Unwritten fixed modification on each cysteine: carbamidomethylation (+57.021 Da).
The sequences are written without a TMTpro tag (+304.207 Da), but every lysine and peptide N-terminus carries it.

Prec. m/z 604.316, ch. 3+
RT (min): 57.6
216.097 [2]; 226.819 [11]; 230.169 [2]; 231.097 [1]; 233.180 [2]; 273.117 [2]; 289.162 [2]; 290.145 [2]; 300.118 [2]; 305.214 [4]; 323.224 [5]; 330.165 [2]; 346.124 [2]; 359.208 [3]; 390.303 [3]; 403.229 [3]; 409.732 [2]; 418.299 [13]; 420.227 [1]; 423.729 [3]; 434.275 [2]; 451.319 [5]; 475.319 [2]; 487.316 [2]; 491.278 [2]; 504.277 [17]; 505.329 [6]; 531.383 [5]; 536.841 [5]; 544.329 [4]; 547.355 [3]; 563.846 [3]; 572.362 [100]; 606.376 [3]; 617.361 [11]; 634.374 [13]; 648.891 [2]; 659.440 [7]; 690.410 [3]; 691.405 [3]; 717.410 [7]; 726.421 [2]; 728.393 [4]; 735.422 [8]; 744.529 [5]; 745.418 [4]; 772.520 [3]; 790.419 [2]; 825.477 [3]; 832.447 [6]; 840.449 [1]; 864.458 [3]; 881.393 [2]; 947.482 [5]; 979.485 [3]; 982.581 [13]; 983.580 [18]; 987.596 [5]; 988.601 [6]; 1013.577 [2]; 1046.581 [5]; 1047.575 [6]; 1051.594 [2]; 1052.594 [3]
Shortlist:
* LSETEDSQITLDR (prob. 99%)
PTMs: only the fixed ones
Molecular formula: C69[13C]7H128N18[15N]2O30
Share of listed intensity explained: 33%
Species: Bdellovibrio bacteriovorus
Residues the ladder does not order: D12-R13
Fragment annotation:
- 273.117: y2-17
- 290.145: y2
- 305.214: cleaved tag
- 330.165: int. TLD
- 346.124: int. TED
- 390.303: a1
- 403.229: y3
- 418.299: b1
- 487.316: b2-18
- 504.277: y4
- 505.329: b2
- 606.376: a3
- 617.361: y5
- 634.374: b3
- 717.410: b4-18
- 728.393: y6-17
- 735.422: b4
- 745.418: y6
- 832.447: y7
- 864.458: b5
- 947.482: y8
- 979.485: b6

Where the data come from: The sample analysed here came from Bdellovibrio bacteriovorus HD100. Sample conditions: strain: HD100 and K-12 MG1655; material: cell pellet; genotype: wild type; medium: Ca/HEPES buffer. The digestion used trypsin. The instrument in this experiment was Orbitrap Fusion Lumos.